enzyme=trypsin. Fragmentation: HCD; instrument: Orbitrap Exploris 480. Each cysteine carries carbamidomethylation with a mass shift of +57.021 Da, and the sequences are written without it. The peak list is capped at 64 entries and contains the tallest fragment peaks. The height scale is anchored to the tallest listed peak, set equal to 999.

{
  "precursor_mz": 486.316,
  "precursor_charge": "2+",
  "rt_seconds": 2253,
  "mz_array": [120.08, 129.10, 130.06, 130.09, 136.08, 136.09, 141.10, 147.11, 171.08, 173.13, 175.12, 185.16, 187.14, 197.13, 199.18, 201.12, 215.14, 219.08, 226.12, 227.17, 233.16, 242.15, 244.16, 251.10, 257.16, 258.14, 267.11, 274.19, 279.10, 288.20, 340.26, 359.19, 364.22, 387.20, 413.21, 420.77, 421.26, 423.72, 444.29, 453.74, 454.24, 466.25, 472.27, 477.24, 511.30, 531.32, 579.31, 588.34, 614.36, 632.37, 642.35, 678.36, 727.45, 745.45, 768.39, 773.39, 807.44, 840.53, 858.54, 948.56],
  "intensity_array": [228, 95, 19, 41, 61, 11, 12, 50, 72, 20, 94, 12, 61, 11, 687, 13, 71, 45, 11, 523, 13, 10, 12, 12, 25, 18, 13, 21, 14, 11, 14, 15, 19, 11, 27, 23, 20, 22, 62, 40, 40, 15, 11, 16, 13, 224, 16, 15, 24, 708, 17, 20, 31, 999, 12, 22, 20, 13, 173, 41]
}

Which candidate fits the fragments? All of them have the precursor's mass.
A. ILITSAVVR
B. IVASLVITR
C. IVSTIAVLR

Option A. The matched b and y ions number 9 for A, 2 for B and 3 for C.

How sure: 0.99
Peak identities: 175.12 is y1 | 187.14 is internal IT-CO | 197.13 is internal IT-H2O | 199.18 is a2 | 215.14 is internal IT | 227.17 is b2 | 257.16 is y2-NH3 | 258.14 is internal SAV | 274.19 is y2 | 340.26 is b3 | 359.19 is internal TSAV | 364.22 is y7-H2O++ | 420.77 is y8-H2O++ | 444.29 is y4 | 531.32 is y5 | 614.36 is y6-H2O | 632.37 is y6 | 745.45 is y7 | 840.53 is y8-H2O | 858.54 is y8